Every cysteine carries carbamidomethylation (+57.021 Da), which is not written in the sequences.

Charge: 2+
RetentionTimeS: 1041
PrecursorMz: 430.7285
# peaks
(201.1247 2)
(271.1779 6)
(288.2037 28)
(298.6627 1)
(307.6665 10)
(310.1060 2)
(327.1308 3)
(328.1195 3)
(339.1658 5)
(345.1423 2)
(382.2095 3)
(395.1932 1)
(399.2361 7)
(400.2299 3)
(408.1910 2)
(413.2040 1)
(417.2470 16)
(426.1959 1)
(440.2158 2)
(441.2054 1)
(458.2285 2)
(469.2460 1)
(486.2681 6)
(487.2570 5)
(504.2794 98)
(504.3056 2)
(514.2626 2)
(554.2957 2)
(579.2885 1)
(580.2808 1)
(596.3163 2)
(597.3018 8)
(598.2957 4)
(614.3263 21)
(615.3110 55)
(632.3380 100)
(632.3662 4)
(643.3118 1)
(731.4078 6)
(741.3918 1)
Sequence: EVQSELR
Reliability: 95%
Alternatives: nothing close
PTMs: none | Elemental formula: C35H61N11O14 | Calculated monoisotopic mass: 859.4399 Da | Share of listed intensity explained: 89%
Matched peaks: y2 at 288.20, y3 at 417.25, y4 at 504.28, y5 at 632.34, y6 at 731.41, y2-NH3 at 271.18, y3-H2O at 399.24, y4-H2O at 486.27, y4-NH3 at 487.26, y5-H2O at 614.33, y5-NH3 at 615.31, y5-H2O 2+ at 307.67, b3-H2O at 339.17, b4-H2O at 426.20, a2 at 201.12, internal QSE-H2O at 327.13, internal QSE at 345.14, internal QSEL at 458.23

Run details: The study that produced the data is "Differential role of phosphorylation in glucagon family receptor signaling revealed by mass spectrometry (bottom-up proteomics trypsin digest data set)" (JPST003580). Material from Homo sapiens was analysed. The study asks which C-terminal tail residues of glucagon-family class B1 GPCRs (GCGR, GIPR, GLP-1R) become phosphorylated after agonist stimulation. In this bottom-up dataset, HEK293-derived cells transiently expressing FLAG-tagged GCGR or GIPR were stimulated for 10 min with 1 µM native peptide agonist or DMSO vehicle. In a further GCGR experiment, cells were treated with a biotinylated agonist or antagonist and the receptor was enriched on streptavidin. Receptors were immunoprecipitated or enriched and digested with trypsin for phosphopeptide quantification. The sample: strain: FreeStyle 293-F; material: cells; treatment: vehicle (DMSO); time: 10 min. The digestion used trypsin.